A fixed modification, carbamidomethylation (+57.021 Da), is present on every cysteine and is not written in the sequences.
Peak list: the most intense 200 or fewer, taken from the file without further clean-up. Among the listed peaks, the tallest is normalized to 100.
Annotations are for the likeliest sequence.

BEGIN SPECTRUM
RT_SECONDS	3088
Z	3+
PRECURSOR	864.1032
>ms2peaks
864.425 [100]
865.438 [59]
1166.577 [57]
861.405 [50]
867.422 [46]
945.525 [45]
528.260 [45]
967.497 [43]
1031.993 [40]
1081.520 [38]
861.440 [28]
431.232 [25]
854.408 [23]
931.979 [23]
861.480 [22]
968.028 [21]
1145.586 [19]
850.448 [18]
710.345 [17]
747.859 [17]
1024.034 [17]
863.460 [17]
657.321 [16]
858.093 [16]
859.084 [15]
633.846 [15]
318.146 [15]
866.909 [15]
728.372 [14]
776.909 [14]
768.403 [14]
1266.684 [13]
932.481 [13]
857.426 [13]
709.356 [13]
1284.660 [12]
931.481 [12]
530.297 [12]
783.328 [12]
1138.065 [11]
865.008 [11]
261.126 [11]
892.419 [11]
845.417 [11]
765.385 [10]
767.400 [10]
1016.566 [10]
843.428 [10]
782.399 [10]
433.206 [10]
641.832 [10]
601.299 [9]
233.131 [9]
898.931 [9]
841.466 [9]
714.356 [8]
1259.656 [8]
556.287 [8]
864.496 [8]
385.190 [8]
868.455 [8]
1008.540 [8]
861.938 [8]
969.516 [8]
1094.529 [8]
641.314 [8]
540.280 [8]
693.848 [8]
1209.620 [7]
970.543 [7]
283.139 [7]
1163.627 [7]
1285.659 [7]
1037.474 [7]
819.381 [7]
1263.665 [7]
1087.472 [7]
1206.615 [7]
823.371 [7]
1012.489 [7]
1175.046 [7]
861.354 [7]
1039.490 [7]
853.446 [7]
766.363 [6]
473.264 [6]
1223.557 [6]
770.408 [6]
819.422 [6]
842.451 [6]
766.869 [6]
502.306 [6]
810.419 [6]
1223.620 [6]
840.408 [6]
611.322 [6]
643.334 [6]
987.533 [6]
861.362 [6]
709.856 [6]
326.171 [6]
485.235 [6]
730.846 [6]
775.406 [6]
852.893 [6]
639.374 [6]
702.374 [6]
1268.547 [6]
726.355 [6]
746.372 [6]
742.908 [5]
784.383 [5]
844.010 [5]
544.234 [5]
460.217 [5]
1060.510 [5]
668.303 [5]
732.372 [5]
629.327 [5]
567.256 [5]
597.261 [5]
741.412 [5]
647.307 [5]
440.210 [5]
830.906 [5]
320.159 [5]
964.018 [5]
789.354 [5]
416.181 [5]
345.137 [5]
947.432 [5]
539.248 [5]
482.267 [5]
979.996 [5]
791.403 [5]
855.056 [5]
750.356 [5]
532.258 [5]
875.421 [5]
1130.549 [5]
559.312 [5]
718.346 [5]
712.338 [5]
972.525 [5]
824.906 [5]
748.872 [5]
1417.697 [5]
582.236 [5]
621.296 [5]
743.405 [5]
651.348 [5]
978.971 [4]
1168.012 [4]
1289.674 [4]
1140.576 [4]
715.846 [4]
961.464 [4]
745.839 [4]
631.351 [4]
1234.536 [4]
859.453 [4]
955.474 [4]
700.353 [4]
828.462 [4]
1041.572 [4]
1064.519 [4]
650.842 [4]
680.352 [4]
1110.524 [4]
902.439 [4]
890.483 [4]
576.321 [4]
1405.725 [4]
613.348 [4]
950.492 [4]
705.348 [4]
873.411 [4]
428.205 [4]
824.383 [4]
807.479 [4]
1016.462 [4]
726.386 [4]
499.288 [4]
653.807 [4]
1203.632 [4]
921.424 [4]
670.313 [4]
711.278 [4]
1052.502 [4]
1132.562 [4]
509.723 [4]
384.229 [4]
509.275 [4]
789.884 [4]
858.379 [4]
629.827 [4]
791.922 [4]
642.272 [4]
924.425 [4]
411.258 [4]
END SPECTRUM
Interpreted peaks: 528.260 -> y_4, 728.372 -> y_6 +TV, 841.466 -> y_7 +L, 1266.684 -> y_11, 633.846 -> y_11++, 776.909 -> y_14++ +GQT, 850.448 -> y_15++ +F, 931.979 -> y_16++ +Y, 967.497 -> y_17++ +A, 1024.034 -> y_18++ +I, 1145.586 -> y_20++ +DQ, 1209.620 -> y_21++ +Q, 416.181 -> b_4, 544.234 -> b_5 +Q, 657.321 -> b_6 +I, 1223.557 -> b_11, 576.321 -> y_10-H2O++, 768.403 -> y_14-NH3++, 283.139 -> b_3-H2O, 710.345 -> b_7-H2O, 873.411 -> b_8-H2O, 1140.576 -> b_21-NH3++, 629.327 -> a_6, 858.093 -> p-H2O+++, 411.258 -> internal LTVP, 485.235 -> internal QDQI, 932.481 -> y_16++ isotope
Top hit: ATQDQIAYFGQTPSQLLTVPHM[Oxidation]K 0.99
Mods: oxidation on M22
Molecular formula: C115H180N30O36S
Calculated mass: 2589.2897 Da
Intensity explained: 19%
Backbone bonds with an ion: 13 of 22
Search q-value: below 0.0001
Residues the ladder does not order: A1-T2, G10-Q11, P13-L16, T18-V19, P20-K23

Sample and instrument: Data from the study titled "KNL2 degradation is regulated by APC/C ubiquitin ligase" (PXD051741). Taxonomy: Arabidopsis thaliana. Sample conditions: extract: IgG bead affinity purification, in-gel tryptic digest. Digestion: trypsin. Instrument used: maXis.